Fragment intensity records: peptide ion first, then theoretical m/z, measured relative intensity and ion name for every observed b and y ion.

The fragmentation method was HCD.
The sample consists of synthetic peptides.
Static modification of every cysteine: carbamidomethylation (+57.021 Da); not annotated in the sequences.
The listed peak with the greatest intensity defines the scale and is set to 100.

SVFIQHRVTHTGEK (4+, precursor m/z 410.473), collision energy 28
(147.1128 : 8) "y1"
(187.1077 : 14) "b2"
(333.1768 : 3) "y3"
(355.5247 : 2) "y9³⁺"
(398.2109 : 4) "y10³⁺"
(434.2245 : 5) "y4"
(435.9056 : 16) "y11³⁺"
(436.2387 : 8) "b11³⁺"
(464.2540 : 2) "y8²⁺"
(484.9284 : 100) "y12³⁺"
(532.7834 : 21) "y9²⁺"
(571.2834 : 4) "y5"
(596.8127 : 51) "y10²⁺"
(653.3547 : 20) "y11²⁺"
(653.8544 : 18) "b11²⁺"
(726.8890 : 2) "y12²⁺"

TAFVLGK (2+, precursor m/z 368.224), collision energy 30
(147.1128 : 10) "y1"
(173.0921 : 51) "b2"
(204.1343 : 40) "y2"
(282.1812 : 6) "y5²⁺"
(317.2183 : 70) "y3"
(317.6998 : 1) "y6²⁺"
(320.1605 : 8) "b3"
(416.2867 : 32) "y4"
(419.2289 : 1) "b4"
(563.3552 : 100) "y5"
(634.3923 : 27) "y6"

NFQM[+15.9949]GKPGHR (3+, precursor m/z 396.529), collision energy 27
(175.1190 : 18) "y1"
(233.6297 : 26) "y4²⁺"
(262.1186 : 7) "b2"
(312.1779 : 3) "y2"
(326.1879 : 8) "y6²⁺"
(369.1993 : 9) "y3"
(390.1772 : 3) "b3"
(399.7056 : 41) "y7²⁺"
(463.7349 : 24) "y8²⁺"
(466.2521 : 100) "y4"
(537.2691 : 26) "y9²⁺"
(594.3470 : 3) "y5"
(651.3685 : 15) "y6"
(798.4039 : 3) "y7"